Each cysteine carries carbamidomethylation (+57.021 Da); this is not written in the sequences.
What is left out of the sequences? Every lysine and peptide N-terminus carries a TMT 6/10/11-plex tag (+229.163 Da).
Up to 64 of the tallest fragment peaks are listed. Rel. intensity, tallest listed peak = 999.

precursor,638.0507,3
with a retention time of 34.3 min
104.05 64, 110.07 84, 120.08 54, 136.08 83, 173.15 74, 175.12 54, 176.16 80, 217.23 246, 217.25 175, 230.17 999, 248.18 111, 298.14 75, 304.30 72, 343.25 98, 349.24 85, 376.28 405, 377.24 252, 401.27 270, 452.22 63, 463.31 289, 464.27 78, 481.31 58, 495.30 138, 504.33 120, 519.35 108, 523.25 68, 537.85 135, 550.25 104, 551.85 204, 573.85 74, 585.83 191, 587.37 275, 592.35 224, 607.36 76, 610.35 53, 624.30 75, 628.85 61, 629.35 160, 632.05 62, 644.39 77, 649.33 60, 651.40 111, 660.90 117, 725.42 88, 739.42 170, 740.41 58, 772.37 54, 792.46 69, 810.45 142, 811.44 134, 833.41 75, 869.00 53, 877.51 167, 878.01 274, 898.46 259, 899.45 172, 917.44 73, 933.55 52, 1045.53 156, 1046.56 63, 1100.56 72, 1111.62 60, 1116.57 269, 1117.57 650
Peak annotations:
120.08 Imm-F
230.17 cleaved tag
376.28 y1
401.27 b3(2+)
463.31 y2
495.30 b5(2+)
551.85 b6(2+)
587.37 b7(2+)
592.35 y3
632.05 parent-18(3+)
660.90 b8(2+)
725.42 b9(2+)
739.42 y4
792.46 y10(2+)
810.45 y5
1111.62 y8
Rank 1: VKDTSLAFESK
Confidence: 0.99
Mods: only the fixed ones; Share of listed intensity explained: 38%; Bond coverage: 8 of 10; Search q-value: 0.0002; Taxon: Rattus norvegicus; Precursor neutral mass: 1911.130 Da

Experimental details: Sample organism: Rattus norvegicus. Conditions of this sample: material: adenohypophysis; multiplexed conditions: negative control and GnRH (gonadorelin) treated. Digest: trypsin. The instrument in this experiment was Q Exactive HF; ions were fragmented by HCD.